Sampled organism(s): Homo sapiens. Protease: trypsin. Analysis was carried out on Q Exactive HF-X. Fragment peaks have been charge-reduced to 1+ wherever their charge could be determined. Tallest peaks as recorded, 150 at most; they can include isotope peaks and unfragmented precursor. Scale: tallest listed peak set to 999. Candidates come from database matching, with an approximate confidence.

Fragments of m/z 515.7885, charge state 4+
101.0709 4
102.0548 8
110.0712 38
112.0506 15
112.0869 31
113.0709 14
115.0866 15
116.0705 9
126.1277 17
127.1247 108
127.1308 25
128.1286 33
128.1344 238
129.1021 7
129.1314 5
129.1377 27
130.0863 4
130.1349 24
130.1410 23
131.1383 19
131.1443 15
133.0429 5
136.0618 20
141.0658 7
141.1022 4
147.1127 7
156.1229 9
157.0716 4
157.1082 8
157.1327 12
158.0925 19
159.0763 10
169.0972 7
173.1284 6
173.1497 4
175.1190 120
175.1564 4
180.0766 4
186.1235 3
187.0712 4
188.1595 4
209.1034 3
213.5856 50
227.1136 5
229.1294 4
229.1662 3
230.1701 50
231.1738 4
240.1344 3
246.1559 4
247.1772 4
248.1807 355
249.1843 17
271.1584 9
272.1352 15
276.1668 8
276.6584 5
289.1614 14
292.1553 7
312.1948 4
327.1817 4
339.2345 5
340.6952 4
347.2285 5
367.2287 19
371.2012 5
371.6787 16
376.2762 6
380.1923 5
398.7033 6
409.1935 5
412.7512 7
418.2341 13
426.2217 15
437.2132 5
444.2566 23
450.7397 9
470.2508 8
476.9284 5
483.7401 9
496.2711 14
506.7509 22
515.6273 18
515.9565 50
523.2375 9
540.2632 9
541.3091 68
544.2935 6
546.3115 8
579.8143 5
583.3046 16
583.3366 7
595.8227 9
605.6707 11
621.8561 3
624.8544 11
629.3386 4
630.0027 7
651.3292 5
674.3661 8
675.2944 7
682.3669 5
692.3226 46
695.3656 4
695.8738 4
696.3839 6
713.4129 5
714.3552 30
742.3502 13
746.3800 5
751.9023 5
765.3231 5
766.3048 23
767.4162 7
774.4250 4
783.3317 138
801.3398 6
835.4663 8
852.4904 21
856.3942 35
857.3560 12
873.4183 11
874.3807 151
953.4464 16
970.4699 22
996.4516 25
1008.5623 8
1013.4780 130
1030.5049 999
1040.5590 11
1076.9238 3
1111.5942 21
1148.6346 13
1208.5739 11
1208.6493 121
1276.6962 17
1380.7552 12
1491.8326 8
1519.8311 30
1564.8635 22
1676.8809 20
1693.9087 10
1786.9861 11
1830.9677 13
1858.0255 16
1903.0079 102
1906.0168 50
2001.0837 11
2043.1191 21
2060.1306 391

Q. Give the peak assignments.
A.
mz,ion
175.1190,y1 +R
246.1559,y2 +A
444.2566,y4 +PT
541.3091,y5 +P
271.1584,y5^2
1040.5590,y10
1111.5942,y11 +A
371.2012,y11^3
1208.6493,y12 +P
1564.8635,y15 +SLR
1693.9087,y16 +E
367.2287,b1 +[+229.1629]-H
496.2711,b2 +E
583.3046,b3 +S
292.1553,b3^2
696.3839,b4 +L
852.4904,b5 +R
546.3115,b8^2 +PAA
1148.6346,b9 +G
1276.6962,b10 +Q
682.3669,b11^2 +S
1519.8311,b12 +R
605.6707,b15^3 +PPT
629.3386,b16^3 +A
157.1082,y1-H2O
158.0925,y1-NH3
229.1294,y2-NH3
340.6952,y6-NH3^2
767.4162,y7-NH3
595.8227,y12-H2O^2
674.3661,y13-NH3^2
774.4250,y15-NH3^2
1676.8809,y16-NH3
835.4663,b5-NH3
418.2341,b5-NH3^2
751.9023,b12-NH3^2
339.2345,a1
1491.8326,a12
2060.1306,p
101.0709,Q immonium
102.0548,E immonium
110.0712,H immonium
112.0869,R-NH3 immonium
230.1701,intact tag
126.1277,reporter ion
127.1247,reporter ion
127.1308,reporter ion
128.1286,reporter ion
128.1344,reporter ion
129.1314,reporter ion
129.1377,reporter ion
130.1349,reporter ion
130.1410,reporter ion
131.1383,reporter ion
131.1443,reporter ion
231.1738,intact tag isotope

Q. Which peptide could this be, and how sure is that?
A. [+229.1629]-HESLRPAAGQSRPPTAR
Estimated probability: 99%

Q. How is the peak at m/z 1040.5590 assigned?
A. m/z 1040.5590 is labelled y10, which refers to the last 10 residues (AGQSRPPTAR), charge 1+.

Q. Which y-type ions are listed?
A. y1, y2, y4, y5, y10, y11, y12, y15 and y16.